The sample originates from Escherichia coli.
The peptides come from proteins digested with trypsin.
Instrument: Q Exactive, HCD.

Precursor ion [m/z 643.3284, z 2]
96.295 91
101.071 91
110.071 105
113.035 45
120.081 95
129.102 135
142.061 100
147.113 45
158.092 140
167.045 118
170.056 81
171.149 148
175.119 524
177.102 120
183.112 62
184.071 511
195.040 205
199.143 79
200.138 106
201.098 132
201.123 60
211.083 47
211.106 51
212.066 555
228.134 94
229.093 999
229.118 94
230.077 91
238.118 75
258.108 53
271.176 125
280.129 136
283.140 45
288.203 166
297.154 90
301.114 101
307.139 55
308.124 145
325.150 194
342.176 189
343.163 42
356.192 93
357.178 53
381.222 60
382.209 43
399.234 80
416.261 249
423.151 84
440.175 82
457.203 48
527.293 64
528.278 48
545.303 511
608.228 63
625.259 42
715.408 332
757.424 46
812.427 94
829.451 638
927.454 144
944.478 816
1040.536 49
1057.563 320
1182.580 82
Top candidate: NNLDNAVEQLR
Confidence in the match: 99%
Alternative assignments: nothing close
Precursor mass error: +0.0 ppm
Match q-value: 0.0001
Source protein: Outer membrane protein TolC (tolC, P02930)
Observed mass: 1284.642 Da
Order not shown by the fragments: A6-V7
Explained peaks: [(175.119, "y1"), (288.203, "y2"), (416.261, "y3"), (545.303, "y4"), (715.408, "y6"), (829.451, "y7"), (944.478, "y8"), (1057.563, "y9"), (229.093, "b2"), (342.176, "b3"), (457.203, "b4"), (158.092, "y1-NH3"), (271.176, "y2-NH3"), (399.234, "y3-NH3"), (527.293, "y4-H2O"), (528.278, "y4-NH3"), (812.427, "y7-NH3"), (927.454, "y8-NH3"), (1040.536, "y9-NH3"), (211.083, "b2-H2O"), (212.066, "b2-NH3"), (325.150, "b3-NH3"), (440.175, "b4-NH3"), (625.259, "b6-NH3"), (201.098, "a2"), (200.138, "internal-NL-CO"), (201.123, "internal-LD-CO"), (228.134, "internal-NL"), (229.118, "internal-LD"), (230.077, "internal-DN"), (258.108, "internal-EQ"), (301.114, "internal-DNA"), (343.163, "internal-NLD"), (357.178, "internal-VEQ"), (101.071, "Q immonium")]